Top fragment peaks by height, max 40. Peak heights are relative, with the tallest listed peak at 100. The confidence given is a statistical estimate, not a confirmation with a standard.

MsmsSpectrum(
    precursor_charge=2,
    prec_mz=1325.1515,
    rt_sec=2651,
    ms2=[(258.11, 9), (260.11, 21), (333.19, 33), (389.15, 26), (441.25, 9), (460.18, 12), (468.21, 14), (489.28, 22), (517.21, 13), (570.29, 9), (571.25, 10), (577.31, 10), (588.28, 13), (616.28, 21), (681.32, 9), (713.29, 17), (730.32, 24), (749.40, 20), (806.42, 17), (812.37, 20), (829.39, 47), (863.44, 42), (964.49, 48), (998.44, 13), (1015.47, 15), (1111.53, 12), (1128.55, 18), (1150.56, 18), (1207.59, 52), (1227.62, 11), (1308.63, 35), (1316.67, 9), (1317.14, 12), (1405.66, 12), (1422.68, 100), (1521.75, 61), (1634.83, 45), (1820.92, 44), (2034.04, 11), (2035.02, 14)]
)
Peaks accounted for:
258.11 internal QE
260.11 b2+
333.19 y3+
389.15 b3+
460.18 b4+
489.28 y5+
517.21 b5+
588.28 a6+
616.28 b6+
713.29 b7-NH3+
730.32 b7+
749.40 y7+
806.42 y8+
812.37 b8-NH3+
829.39 b8+
863.44 y9+
964.49 y10+
998.44 b9-NH3+
1015.47 b9+
1111.53 b10-NH3+
1128.55 b10+
1150.56 y11+
1207.59 y12+
1227.62 b11+
1308.63 y13+
1405.66 y14-NH3+
1422.68 y14+
1521.75 y15+
1634.83 y16+
1820.92 y17+
2034.04 y19+
Candidates:
1. MQEAGVNVWLVNTGWTGGPYGVGTR	99%
Monoisotopic mass: 2648.2806 Da | Matched intensity: 90% | Bond coverage: 19 of 24 | Organism: Cellulophaga lytica | Observed mass: 2648.288 Da

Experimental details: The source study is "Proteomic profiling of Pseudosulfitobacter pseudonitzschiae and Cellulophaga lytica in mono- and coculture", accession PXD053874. The study's record names Cellulophaga lytica and Pseudosulfitobacter pseudonitzschiae. Sample conditions: material: cells from agar colonies; medium: RMAR agar (1.2% agar). The sample was digested using trypsin. The spectra come from Orbitrap Exploris 480, and fragmentation was by HCD.